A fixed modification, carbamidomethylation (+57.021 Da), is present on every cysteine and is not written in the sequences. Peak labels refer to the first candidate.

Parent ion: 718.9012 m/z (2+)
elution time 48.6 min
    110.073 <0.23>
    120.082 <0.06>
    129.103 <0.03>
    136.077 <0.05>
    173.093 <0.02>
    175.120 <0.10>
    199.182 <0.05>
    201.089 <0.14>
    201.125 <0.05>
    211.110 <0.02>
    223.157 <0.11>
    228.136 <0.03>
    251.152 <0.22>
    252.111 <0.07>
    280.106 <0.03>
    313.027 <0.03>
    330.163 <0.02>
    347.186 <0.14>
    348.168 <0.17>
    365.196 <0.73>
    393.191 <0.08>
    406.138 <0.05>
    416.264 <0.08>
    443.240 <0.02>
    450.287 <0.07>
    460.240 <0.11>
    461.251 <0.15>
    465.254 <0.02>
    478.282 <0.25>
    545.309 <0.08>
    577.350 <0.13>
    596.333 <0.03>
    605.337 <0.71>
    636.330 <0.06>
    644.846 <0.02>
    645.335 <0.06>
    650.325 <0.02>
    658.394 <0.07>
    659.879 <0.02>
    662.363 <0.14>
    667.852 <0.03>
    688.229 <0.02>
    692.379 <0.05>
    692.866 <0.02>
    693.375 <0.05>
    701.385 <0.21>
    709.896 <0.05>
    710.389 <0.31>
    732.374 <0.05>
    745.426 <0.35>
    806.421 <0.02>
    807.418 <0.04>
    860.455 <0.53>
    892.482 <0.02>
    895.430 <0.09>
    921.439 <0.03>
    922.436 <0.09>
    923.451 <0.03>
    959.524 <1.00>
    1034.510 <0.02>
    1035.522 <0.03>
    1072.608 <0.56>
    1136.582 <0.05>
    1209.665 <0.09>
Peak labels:
| m/z | ion |
|---|---|
| 175.120 | y1 +R |
| 416.264 | y3 +QL |
| 545.309 | y4 +Q[+0.9840] |
| 658.394 | y5 +L |
| 745.426 | y6 +S |
| 860.455 | y7 +D |
| 959.524 | y8 +V |
| 1072.608 | y9 +L |
| 1209.665 | y10 +H |
| 605.337 | y10^2 |
| 662.363 | y11^2 +N |
| 228.136 | b2 +LN |
| 365.196 | b3 +H |
| 478.282 | b4 +L |
| 577.350 | b5 +V |
| 692.379 | b6 +D |
| 596.333 | y10-H2O^2 |
| 211.110 | b2-NH3 |
| 347.186 | b3-H2O |
| 348.168 | b3-NH3 |
| 461.251 | b4-NH3 |
| 450.287 | a4 |
| 709.896 | prec-H2O^2 |
| 710.389 | prec-NH3^2 |
| 201.125 | internal-SL |
| 223.157 | internal-HL-CO |
| 251.152 | internal-HL |
| 252.111 | internal-NH |
| 110.073 | Imm-H |
Sequence: LNHLVDSLQ[+0.9840]QLR (strong, 95%)
Mods: deamidation on Q9; Chemical formula: C62H105N19O20; Error: +6.6 ppm; Explained intensity: 79%; Bonds covered: 10 of 11; Protein: Nuclear pore complex protein Nup214 (NUP214, P35658); Protein's organism: Homo sapiens; Observed mass: 1435.788 Da; Stretches of unproven order: Q10-L11

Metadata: The sample was obtained from Homo sapiens. Enzyme used for proteolysis: trypsin. Spectra were acquired by HCD fragmentation.